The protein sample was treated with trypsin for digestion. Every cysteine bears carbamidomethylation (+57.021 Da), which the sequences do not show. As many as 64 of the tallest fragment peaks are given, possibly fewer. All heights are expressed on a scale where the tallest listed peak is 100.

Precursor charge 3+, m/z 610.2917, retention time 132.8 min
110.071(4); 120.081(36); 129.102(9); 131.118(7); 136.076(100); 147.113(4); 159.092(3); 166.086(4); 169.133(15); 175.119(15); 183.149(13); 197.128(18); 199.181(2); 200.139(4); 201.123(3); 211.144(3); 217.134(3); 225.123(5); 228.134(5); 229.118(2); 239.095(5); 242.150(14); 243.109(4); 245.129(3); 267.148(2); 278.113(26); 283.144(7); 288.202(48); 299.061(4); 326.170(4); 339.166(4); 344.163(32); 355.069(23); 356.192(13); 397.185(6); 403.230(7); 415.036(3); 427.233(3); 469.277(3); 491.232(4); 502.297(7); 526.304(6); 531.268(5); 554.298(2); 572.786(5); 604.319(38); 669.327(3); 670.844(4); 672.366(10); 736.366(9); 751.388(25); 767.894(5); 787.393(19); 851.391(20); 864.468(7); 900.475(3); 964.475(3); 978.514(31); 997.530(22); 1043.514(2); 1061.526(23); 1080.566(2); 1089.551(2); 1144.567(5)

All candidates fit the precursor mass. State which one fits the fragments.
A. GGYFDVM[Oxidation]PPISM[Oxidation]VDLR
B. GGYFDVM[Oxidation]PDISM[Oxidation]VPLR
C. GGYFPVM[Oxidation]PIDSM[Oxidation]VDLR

Result: C, GGYFPVM[Oxidation]PIDSM[Oxidation]VDLR.

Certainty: near certain, 99%
Assigned peaks: 120.081 -> imm. F, 136.076 -> imm. Y, 169.133 -> internal PV-CO, 175.119 -> y1, 183.149 -> internal PI-CO, 197.128 -> internal PV, 201.123 -> internal ID-CO, 211.144 -> internal PI, 217.134 -> internal FP-CO, 229.118 -> internal ID, 245.129 -> internal FP, 278.113 -> b3, 288.202 -> y2, 326.170 -> internal PID, 344.163 -> internal PVM[Oxidation], 403.230 -> y3, 491.232 -> internal FPVM[Oxidation], 502.297 -> y4, 531.268 -> y9++, 554.298 -> internal PVM[Oxidation]PI, 669.327 -> internal PVM[Oxidation]PID, 672.366 -> y6-CH4SO, 736.366 -> y6, 787.393 -> y7-CH4SO, 851.391 -> y7, 900.475 -> y8-CH4SO, 964.475 -> y8, 997.530 -> y9-CH4SO, 1043.514 -> y9-H2O, 1061.526 -> y9, 1144.567 -> y10-CH4SO